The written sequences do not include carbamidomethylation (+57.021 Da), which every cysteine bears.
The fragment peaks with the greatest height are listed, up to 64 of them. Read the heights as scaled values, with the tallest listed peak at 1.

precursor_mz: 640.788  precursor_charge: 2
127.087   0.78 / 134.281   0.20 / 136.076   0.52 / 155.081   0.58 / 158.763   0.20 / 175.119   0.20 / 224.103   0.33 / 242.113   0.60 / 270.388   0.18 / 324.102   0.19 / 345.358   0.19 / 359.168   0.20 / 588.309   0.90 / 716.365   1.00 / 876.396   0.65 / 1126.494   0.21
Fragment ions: 175.119 is y1 +R | 588.309 is y5 | 716.365 is y7 +GA | 876.396 is y8 +C | 1126.494 is y10 +SY | 155.081 is b2 +GP | 242.113 is b3 +S | 224.103 is b3-H2O | 127.087 is a2 | 324.102 is YC internal | 136.076 is Y immonium
Peptide: GPSYCGAPTSQR
Confidence: 99%
Elemental formula: C52H81N17O19S; Cleavages seen: 6 of 11; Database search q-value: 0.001; Cleavage: one end was not made by the enzyme; Residues whose order the peaks leave open: G1-P2, G6-A7, P8-Q11

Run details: Digest: trypsin. MS/MS acquired on Q Exactive HF.